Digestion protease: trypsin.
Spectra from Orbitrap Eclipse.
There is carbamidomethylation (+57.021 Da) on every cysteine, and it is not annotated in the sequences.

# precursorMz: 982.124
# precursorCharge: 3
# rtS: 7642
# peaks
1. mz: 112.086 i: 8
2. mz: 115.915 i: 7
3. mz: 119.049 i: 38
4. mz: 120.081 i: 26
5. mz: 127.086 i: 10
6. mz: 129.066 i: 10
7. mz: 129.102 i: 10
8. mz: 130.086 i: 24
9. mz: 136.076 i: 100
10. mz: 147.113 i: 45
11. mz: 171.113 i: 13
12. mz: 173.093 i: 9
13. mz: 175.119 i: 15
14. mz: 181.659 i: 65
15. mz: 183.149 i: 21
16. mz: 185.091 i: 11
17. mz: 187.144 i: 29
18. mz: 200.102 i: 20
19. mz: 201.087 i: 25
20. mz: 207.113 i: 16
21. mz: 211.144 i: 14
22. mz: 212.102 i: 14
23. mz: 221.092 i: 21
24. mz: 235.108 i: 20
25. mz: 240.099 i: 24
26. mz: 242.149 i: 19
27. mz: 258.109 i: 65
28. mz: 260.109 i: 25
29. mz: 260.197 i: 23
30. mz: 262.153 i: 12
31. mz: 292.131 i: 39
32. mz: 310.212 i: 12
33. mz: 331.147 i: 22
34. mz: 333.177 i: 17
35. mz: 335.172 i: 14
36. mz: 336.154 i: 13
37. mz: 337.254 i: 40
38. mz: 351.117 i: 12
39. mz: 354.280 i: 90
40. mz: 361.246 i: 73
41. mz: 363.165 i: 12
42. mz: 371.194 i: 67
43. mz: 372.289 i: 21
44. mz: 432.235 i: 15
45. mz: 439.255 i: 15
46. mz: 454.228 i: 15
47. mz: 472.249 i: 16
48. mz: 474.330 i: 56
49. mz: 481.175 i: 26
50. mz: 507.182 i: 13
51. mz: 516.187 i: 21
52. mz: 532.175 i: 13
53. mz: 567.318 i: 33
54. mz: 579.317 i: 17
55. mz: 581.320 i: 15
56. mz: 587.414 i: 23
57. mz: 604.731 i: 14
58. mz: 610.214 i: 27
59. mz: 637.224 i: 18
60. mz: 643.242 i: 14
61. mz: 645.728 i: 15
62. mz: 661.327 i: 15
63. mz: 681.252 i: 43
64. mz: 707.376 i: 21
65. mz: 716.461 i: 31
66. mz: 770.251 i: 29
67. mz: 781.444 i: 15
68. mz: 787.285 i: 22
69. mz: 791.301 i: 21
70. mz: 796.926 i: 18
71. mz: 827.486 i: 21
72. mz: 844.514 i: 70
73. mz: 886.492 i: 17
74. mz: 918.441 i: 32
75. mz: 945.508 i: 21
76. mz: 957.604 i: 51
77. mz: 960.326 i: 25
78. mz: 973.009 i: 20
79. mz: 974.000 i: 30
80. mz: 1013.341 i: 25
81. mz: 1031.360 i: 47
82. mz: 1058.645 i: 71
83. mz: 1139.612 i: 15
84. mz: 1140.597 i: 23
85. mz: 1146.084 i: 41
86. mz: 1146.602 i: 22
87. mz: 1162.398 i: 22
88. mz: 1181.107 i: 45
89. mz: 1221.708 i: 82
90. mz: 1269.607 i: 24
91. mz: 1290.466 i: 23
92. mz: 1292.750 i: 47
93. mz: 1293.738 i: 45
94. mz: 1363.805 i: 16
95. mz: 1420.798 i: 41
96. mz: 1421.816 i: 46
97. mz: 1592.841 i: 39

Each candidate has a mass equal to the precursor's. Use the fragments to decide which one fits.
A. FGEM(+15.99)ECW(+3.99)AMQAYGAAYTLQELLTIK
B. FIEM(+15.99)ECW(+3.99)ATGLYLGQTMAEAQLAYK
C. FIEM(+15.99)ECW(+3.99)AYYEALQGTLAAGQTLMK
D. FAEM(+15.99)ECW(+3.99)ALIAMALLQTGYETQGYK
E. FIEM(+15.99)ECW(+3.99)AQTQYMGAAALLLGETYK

The answer is A.

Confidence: very likely
Fragment annotation: 147.113 y1 | 260.197 y2 | 361.246 y3 | 474.330 y4 | 587.414 y5 | 716.461 y6 | 844.514 y7 | 957.604 y8 | 1058.645 y9 | 1221.708 y10 | 1292.750 y11 | 1420.798 y13 | 481.175 b4 | 610.214 b5 | 770.251 b6 | 960.326 b7 | 1031.360 b8 | 1162.398 b9 | 1290.466 b10 | 129.102 y1-H2O | 130.086 y1-NH3 | 827.486 y7-NH3 | 1013.341 b8-H2O | 200.102 int GAA | 292.131 int AYG | 331.147 int AMQ | 336.154 int AYT | 363.165 int QAY | 371.194 int LQE | 120.081 imm F | 136.076 imm Y